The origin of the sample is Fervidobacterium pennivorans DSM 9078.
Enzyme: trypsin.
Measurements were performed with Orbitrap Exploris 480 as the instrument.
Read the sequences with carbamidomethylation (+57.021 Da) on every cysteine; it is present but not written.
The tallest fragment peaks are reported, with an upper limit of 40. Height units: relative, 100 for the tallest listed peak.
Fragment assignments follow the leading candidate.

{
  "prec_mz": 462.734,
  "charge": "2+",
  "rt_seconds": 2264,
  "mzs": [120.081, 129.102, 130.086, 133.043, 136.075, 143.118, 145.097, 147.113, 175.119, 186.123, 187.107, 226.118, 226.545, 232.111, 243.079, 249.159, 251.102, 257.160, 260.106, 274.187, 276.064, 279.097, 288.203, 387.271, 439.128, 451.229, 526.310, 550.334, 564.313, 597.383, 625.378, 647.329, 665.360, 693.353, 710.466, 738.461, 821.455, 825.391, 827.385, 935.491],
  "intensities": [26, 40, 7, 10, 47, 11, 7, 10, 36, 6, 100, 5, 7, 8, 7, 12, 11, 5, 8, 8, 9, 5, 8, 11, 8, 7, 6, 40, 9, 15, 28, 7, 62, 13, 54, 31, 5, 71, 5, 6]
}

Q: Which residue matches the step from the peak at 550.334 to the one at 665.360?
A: A gap of 115.026 fits aspartate (D), residue mass 115.027.

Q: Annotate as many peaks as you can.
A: {"y1 +R": 175.119, "y2 +V": 274.187, "y3 +L": 387.271, "y4 +Y": 550.334, "y5 +D": 665.360, "y6 +C": 825.391, "b2 +VC": 260.106, "y2-17": 257.160, "a2": 232.111, "internal CDY": 439.128, "imm C(cam)": 133.043, "imm Y": 136.075}

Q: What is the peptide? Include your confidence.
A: VCDYLVR
Match probability: 99%
Also possible: none
Likely interfering peptide: IYTANKEIFER, 3+, precursor 461.91. Ions: y3 451.229, y4 564.313, y5 693.353, y6 821.455, y7 935.491